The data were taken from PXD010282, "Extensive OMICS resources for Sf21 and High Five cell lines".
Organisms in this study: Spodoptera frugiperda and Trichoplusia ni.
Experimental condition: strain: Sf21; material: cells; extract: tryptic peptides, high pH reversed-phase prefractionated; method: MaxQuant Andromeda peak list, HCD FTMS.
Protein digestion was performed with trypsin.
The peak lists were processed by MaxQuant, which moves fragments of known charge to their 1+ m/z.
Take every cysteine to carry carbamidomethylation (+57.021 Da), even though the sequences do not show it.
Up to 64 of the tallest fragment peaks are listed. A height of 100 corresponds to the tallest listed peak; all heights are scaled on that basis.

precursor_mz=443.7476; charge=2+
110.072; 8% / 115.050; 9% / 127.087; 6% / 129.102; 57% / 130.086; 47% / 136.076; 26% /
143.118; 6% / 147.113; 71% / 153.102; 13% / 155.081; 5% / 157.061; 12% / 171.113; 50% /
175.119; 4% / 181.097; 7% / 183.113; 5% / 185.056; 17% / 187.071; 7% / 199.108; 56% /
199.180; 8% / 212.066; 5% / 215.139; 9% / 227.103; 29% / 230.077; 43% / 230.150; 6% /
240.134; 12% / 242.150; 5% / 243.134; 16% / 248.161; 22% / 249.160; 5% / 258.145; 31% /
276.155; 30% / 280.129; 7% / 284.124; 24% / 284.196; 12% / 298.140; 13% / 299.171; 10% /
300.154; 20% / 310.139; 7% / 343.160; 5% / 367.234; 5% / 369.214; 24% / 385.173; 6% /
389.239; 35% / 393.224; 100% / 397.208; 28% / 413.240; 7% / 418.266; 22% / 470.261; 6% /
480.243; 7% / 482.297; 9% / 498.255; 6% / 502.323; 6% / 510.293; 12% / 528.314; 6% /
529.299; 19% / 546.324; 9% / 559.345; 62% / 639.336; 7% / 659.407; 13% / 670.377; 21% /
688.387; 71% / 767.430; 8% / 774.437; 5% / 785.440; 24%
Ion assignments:
y1 +K	147.113
y2 +E	276.155
y3 +L	389.239
y4 +I	502.323
y5 +G	559.345
y6 +E	688.387
y7 +P	785.440
y7++	393.224
b2 +TP	199.108
b4 +EG	385.173
b5 +I	498.255
y1-H2O	129.102
y1-NH3	130.086
y2-H2O	258.145
y6-H2O	670.377
y7-H2O	767.430
b2-H2O	181.097
b3-H2O	310.139
b5-H2O	480.243
a2	171.113
a3	300.154
a5	470.261
internal EG	187.071
internal LE-CO	215.139
internal PE	227.103
internal LE	243.134
internal PEG	284.124
internal GIL	284.196
internal PEGI	397.208
internal EGIL	413.240
internal PEGIL	510.293
internal PEGILE	639.336
What it could be:
  TPEGILEK - very high
Mods: none; Error: -0.1 ppm; Measured neutral mass: 885.481 Da